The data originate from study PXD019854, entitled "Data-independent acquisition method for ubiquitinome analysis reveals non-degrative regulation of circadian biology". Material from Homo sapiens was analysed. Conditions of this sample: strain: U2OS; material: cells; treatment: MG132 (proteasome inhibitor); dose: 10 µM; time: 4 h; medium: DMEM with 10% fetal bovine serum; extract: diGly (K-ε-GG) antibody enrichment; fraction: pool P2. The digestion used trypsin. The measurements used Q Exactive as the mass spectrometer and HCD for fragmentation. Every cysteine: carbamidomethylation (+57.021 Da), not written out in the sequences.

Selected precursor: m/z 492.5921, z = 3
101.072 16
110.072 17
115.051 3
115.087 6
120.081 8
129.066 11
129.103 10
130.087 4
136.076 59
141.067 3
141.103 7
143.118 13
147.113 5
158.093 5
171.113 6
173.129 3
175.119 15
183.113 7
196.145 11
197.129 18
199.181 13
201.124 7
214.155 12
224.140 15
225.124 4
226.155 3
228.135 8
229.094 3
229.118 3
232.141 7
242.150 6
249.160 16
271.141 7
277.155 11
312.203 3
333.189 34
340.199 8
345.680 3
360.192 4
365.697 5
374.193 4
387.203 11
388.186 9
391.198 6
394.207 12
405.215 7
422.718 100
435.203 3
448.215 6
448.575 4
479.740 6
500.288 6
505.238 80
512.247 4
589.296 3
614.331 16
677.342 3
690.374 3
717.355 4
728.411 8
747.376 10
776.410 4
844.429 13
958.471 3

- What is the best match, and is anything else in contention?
  QLYLNPK[+114.0429]GDSAR [0.99]

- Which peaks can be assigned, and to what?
  101.072 is a(1), 136.076 is imm. Y, 158.093 is y(1)-NH3, 175.119 is y(1), 214.155 is a(2), 224.140 is b(2)-H2O, 225.124 is b(2)-NH3, 228.135 is int. LN, 242.150 is b(2), 249.160 is int. LY-CO, 277.155 is int. LY, 312.203 is int. PK[+114.0429]-CO, 333.189 is y(3), 340.199 is int. PK[+114.0429], 374.193 is y(6)++, 387.203 is b(3)-H2O, 388.186 is b(3)-NH3, 391.198 is int. YLN, 405.215 is b(3), 422.718 is y(7)++, 448.215 is y(4), 479.740 is y(8)++, 500.288 is b(4)-H2O, 505.238 is y(5), 512.247 is int. PK[+114.0429]GD, 614.331 is b(5)-H2O, 747.376 is y(6), 844.429 is y(7), 958.471 is y(8)

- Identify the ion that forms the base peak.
  m/z 422.718 = y(7)++; the last 7 residues (PKGDSAR), charge 2+.

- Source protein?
  Condensin complex subunit 1 (NCAPD2, Q15021), residues 699 to 710.